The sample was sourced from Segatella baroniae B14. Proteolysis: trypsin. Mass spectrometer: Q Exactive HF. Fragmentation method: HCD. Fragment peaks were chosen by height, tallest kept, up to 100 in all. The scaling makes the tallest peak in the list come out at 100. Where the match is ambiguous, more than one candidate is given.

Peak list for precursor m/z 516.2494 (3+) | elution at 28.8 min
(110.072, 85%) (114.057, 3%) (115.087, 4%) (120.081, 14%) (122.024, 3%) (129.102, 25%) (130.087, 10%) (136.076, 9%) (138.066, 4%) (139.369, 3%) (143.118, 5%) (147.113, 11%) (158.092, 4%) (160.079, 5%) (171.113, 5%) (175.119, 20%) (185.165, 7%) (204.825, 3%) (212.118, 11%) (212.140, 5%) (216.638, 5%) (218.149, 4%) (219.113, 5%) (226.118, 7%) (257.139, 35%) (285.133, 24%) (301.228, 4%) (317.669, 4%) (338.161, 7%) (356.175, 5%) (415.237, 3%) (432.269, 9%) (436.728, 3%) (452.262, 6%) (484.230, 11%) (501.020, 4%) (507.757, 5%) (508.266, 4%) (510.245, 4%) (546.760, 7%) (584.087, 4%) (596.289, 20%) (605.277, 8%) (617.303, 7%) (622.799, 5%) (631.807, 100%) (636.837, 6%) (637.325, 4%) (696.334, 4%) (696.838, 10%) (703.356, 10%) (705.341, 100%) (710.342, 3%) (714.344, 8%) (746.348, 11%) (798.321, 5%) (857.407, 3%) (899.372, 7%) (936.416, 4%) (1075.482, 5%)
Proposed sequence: HFAVNSQESDRTR (99%)
Elemental formula: C63H99N23O23
Calculated monoisotopic mass: 1545.7284 Da
Precursor error: -1.3 ppm
Intensity explained: 70%
Bond coverage: 7 of 12
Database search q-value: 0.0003
Protein: Exo-1,4-beta glucosidase (PBR_0352, D8DY03)
Organism: Segatella baroniae
Residues whose order the peaks leave open: N5-E8, S9-D10, R11-T12
Fragment matches:
mz,ion
631.81,y11^2
705.34,y12^2
110.07,H immonium
257.14,a2
285.13,b2
175.12,y1
596.29,y10^2
120.08,F immonium
746.35,y6-NH3
696.84,y12-NH3^2
432.27,y3
546.76,y9^2
617.30,y5-NH3
338.16,b3-H2O
216.64,y3^2
622.80,y11-H2O^2
219.11,int. FA
1075.48,y9-NH3
356.18,b3
171.11,int. AV
143.12,int. AV-CO
510.25,precursor-H2O^3
696.33,y12-H2O^2
317.67,y5^2
158.09,y1-NH3
415.24,y3-NH3